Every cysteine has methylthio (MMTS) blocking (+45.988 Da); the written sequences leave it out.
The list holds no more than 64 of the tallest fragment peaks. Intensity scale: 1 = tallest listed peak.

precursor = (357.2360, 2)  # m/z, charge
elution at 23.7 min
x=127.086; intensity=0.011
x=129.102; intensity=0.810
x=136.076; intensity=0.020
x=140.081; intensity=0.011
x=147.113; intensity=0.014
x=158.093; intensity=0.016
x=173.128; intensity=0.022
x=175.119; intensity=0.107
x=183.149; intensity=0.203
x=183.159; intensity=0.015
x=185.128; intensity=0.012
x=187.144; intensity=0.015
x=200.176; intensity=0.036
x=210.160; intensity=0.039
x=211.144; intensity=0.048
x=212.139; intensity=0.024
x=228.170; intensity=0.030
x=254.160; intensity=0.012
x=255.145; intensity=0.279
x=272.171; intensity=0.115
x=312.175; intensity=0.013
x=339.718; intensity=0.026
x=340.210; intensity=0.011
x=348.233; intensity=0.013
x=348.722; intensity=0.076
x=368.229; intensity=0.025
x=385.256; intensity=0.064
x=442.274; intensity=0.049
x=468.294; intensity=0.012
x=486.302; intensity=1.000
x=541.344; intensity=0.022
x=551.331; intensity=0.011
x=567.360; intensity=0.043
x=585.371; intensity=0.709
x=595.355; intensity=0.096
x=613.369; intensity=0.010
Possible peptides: {"KPGVGKK": "55%"}
Interpreted peaks: y1-H2O (129.102), y1 (147.113), prec-H2O++ (348.233), prec-NH3++ (348.722), b6 (567.360), y6 (585.371)

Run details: Sample source (organism): Marchantia polymorpha. The peptides come from proteins digested with trypsin. Instrument used: Orbitrap Exploris 480. Fragmentation used: HCD.